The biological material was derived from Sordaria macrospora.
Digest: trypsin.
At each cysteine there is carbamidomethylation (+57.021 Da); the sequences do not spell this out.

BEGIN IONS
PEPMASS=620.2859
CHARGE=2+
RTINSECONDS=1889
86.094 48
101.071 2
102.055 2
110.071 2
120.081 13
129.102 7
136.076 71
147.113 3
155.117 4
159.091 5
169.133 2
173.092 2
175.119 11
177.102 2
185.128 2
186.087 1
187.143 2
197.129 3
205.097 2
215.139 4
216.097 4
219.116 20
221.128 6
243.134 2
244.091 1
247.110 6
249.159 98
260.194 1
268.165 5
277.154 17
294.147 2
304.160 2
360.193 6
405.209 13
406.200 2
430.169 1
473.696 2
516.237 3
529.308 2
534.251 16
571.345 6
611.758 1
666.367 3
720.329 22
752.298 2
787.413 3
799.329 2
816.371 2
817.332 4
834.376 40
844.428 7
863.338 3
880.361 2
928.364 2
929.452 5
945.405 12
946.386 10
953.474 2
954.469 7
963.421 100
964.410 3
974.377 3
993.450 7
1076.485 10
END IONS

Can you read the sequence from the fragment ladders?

The precursor at m/z 620.2859 with charge 2+ has a neutral mass of 1238.557 Da.

The y ladder begins at 19.018 (water plus a proton) and is read from the C-terminus:
y1 175.119: +156.101 = R
y2 304.160: +129.041 = E
y3 405.209: +101.049 = T
y4 534.251: +129.042 = E
y5 720.329: +186.078 = W
y6 834.376: +114.047 = N
y7 963.421: +129.045 = E
From the end of the y ladder to the whole peptide (MH+): 276.14 = a gap (could be L/I + Y, in either order)

b ladder, starting at 1.007 for a proton, read from the N-terminus:
b2 277.154: +276.147 = a gap (could be L/I + Y, in either order)
b3 406.200: +129.046 = E

These steps get as far as {276.147}ENWETER, leaving the gaps open.

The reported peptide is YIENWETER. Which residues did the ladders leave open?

276.147 = YI (calculated 276.147)
Total: 1238.557 Da calculated, 1238.557 Da from the precursor.

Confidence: 99%
Assigned peaks:
y7: 963.42
a2: 249.16
imm Y: 136.08
imm L/I: 86.09
y6: 834.38
y5: 720.33
b2: 277.15
y4: 534.25
y3: 405.21
y7-18: 945.41
y1: 175.12
y8: 1076.49
y7-17: 946.39
imm W: 159.09
internal IE-28: 215.14
y6-17: 817.33
internal EN-28: 216.10
y4-18: 516.24
b3: 406.20
imm E: 102.06
internal IE: 243.13
y2: 304.16
y6-18: 816.37
y7-17(2+): 473.70
internal EN: 244.09
internal ENW: 430.17